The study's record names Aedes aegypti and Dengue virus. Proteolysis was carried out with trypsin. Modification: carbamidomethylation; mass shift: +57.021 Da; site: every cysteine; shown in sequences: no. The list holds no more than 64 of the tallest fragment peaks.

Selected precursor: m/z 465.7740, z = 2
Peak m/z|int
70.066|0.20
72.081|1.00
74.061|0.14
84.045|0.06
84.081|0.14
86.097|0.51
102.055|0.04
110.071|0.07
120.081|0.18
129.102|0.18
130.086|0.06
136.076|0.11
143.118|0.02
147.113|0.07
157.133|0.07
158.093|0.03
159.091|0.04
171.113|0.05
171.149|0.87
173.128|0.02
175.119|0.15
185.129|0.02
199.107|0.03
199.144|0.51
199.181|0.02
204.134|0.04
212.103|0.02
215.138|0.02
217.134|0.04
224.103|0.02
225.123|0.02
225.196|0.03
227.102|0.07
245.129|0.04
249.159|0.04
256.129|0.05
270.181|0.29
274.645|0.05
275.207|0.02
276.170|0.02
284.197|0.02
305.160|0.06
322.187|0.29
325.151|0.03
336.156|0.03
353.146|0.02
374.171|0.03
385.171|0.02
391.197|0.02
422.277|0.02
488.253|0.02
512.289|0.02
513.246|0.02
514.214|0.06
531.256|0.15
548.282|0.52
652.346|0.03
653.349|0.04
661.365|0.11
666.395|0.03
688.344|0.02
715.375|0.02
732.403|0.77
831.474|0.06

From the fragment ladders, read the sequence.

The precursor is at m/z 465.7740, its charge is 2+, and its neutral mass is 929.533 Da.

y fragments, read from the C-terminus, starting with one water and one proton (19.018):
y1 175.119: +156.101 = R
y2 322.187: +147.068 = F
y4 548.282: +226.095 = tentatively E + P, order unknown
y5 661.365: +113.083 = L/I
y6 732.403: +71.038 = A
y7 831.474: +99.071 = V
Remainder from the last y ion to MH+: 99.07 = V

b fragments, read from the N-terminus, starting with one proton (1.007):
b2 199.144: +198.137 = a mass that would fit V + V
b3 270.181: +71.037 = A

Partial sequence: VVAL[226.095 Da]FR. I and L are not distinguished.

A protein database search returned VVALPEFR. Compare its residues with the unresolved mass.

Gap 226.095 -> PE (226.095)
Peptide mass: 929.533 Da (calculated).

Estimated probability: 0.99
Annotated peaks: 72.081 immonium V | 171.149 a2 | 732.403 y6 | 548.282 y4 | 199.144 b2 | 86.097 immonium L/I | 270.181 b3 | 322.187 y2 | 70.066 immonium P | 120.081 immonium F | 175.119 y1 | 531.256 y4-17 | 661.365 y5 | 227.102 internal PE | 157.133 internal AL-28 | 831.474 y7 | 305.160 y2-17 | 84.045 immonium E-18 | 171.113 internal VA | 274.645 y4(2+) | 102.055 immonium E | 374.171 internal PEF | 158.093 y1-17 | 199.107 internal PE-28 | 185.129 internal AL | 143.118 internal VA-28 | 284.197 internal VAL | 715.375 y6-17